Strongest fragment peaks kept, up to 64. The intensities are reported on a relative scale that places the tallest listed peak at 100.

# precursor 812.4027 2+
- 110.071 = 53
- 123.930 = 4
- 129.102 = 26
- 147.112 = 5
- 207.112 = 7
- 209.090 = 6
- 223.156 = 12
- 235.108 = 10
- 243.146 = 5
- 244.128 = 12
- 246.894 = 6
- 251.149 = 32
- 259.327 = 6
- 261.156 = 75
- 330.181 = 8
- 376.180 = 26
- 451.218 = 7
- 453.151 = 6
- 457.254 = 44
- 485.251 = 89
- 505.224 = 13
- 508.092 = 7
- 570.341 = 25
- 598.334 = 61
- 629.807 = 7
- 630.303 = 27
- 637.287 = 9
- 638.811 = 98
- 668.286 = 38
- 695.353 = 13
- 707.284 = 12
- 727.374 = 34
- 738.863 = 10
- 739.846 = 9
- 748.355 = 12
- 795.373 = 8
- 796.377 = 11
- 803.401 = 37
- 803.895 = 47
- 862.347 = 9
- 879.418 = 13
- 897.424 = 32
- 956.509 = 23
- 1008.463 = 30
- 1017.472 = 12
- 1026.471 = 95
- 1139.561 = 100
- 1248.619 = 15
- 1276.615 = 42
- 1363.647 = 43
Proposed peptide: FSIHIETKYEDNK - 99%
Modifications: none
Theoretical neutral mass: 1622.7940 Da
Error: -2.0 ppm
Matched intensity: 92%
Cleavages seen: 12 of 12
Species: Homo sapiens
Measured neutral mass: 1622.791 Da
Order taken from the database: none
Fragment assignments:
mz,ion
110.071,imm H
129.102,y1-H2O
147.112,y1
207.112,a2
223.156,int(IH-CO)
235.108,b2
243.146,y2-H2O
244.128,y2-NH3
251.149,int(IH)
261.156,y2
330.181,b3-H2O
376.180,y3
457.254,a4
485.251,b4
505.224,y4
570.341,a5
598.334,b5
629.807,y10-H2O^2
630.303,y10-NH3^2
638.811,y10^2
668.286,y5
695.353,y11^2
727.374,b6
738.863,y12^2
796.377,y6
803.401,prec-H2O^2
803.895,prec-NH3^2
879.418,y7-H2O
897.424,y7
956.509,b8
1008.463,y8-H2O
1026.471,y8
1139.561,y9
1248.619,b10
1276.615,y10
1363.647,b11

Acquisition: The sample was prepared from Homo sapiens. Proteins were subjected to digestion with trypsin. MS2 fragmentation method: HCD.